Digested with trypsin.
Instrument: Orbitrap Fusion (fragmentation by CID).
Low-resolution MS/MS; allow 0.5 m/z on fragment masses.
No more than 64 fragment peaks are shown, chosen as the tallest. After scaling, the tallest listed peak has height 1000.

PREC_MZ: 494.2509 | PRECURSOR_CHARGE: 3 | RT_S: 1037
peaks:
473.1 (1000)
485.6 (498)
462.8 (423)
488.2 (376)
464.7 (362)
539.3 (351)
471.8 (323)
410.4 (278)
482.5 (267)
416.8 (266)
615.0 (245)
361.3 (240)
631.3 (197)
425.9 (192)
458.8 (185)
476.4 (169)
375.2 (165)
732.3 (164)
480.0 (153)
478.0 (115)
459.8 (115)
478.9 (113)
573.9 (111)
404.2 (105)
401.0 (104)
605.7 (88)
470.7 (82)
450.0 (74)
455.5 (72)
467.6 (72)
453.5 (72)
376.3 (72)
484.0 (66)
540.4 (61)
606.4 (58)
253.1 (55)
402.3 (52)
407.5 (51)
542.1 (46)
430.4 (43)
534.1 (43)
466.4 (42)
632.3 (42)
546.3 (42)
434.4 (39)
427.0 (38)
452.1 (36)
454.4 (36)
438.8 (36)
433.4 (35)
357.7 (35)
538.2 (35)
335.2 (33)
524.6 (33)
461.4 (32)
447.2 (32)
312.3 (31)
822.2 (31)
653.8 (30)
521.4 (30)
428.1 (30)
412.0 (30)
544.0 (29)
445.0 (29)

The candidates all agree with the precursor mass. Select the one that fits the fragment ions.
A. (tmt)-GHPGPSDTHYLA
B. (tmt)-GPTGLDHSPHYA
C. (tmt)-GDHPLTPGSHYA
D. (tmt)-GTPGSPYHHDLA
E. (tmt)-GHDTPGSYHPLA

Best fit: C
In terms of matched b and y ions, the counts are 3 for A, 8 for B, 11 for C, 5 for D and 2 for E.

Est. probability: 99%
Peak labels:
y2 253.1
b5^2 375.2
b2 402.3
b10^3 410.4
b6-H2O^2 416.8
b6^2 425.9
b11^3 464.7
y9^2 471.8
precursor-H2O^3 488.2
y5 534.1
b3 539.3
b9^2 546.3
b10^2 615.0
y6 631.3
y6 13C 632.3
y7 732.3